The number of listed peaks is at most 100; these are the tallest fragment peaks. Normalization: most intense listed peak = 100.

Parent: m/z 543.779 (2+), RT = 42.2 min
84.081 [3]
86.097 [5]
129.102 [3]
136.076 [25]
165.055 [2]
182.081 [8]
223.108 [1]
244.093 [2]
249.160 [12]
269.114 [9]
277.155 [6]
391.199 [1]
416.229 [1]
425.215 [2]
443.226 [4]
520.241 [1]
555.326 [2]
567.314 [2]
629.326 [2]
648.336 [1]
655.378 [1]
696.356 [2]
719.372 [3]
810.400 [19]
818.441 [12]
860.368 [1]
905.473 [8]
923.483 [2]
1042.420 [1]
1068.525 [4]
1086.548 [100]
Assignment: YLNEKAVSY
Posterior probability: 0.99
Next best: none in contention
Modified residues: none
Formula: C50H75N11O16
Intensity explained: 91%
Ion assignments: y1 182.081; y2 269.114; y5 567.314; y6 696.356; y7 810.400; y8 923.483; b2 277.155; b3 391.199; b4 520.241; b5 648.336; b6 719.372; b7 818.441; b8 905.473; a2 249.160; p 1086.548; NE internal 244.093; NEKA internal 443.226; imm(K-NH3) 84.081; imm(L/I) 86.097; imm(Y) 136.076

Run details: The sample derives from Homo sapiens. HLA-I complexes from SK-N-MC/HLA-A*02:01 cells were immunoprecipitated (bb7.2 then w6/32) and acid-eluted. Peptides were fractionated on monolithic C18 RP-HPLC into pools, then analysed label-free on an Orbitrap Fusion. Experimental condition: run type: fraction series; strain: SK-N-MC expressing HLA-A*02:01; material: cells; health: Ewing sarcoma; treatment: untreated; extract: HLA class I peptides (bb7.2 immunoprecipitation); fraction: 4. Note that the peptides were measured with no protease digestion. Spectra were acquired on Orbitrap Fusion.